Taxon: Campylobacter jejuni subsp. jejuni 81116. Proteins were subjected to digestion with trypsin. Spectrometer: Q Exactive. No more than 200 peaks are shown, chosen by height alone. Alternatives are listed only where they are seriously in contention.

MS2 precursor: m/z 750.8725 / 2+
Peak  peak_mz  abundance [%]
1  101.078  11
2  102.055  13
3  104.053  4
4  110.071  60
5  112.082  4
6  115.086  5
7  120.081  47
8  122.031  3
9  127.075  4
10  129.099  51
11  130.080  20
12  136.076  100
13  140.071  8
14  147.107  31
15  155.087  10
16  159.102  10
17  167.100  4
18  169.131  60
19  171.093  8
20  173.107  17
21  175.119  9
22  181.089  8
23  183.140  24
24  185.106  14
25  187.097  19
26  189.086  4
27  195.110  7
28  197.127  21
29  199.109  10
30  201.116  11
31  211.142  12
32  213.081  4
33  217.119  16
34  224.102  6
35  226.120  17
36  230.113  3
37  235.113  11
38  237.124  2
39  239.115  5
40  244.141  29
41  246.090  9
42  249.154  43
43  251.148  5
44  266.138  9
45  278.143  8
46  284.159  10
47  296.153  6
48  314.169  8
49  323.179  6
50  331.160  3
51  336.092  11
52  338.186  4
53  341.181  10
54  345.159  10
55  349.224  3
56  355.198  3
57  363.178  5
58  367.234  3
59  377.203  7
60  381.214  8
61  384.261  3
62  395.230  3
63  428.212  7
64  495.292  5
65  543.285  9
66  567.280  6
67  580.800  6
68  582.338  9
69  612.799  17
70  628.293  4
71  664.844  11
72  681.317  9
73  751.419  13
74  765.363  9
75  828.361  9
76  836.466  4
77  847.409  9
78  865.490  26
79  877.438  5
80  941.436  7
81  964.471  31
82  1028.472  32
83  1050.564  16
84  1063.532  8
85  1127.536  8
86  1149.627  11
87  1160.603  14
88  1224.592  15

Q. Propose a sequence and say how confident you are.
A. LYPVSLM[Oxidation]NGEFSK - 99%

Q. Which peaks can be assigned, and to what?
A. 102.055 Imm-E, 104.053 Imm-M, 120.081 Imm-F, 136.076 Imm-Y, 217.119 y2-NH3, 284.159 int PVS, 381.214 y3, 567.280 y5, 580.800 y11-CH4SO++, 612.799 y11++, 681.317 y6, 828.361 y7, 877.438 y8-CH4SO, 941.436 y8, 964.471 y9-CH4SO, 1028.472 y9, 1127.536 y10, 1224.592 y11

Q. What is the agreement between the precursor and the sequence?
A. By calculation the m/z is 750.8738, which means an error of -1.7 ppm.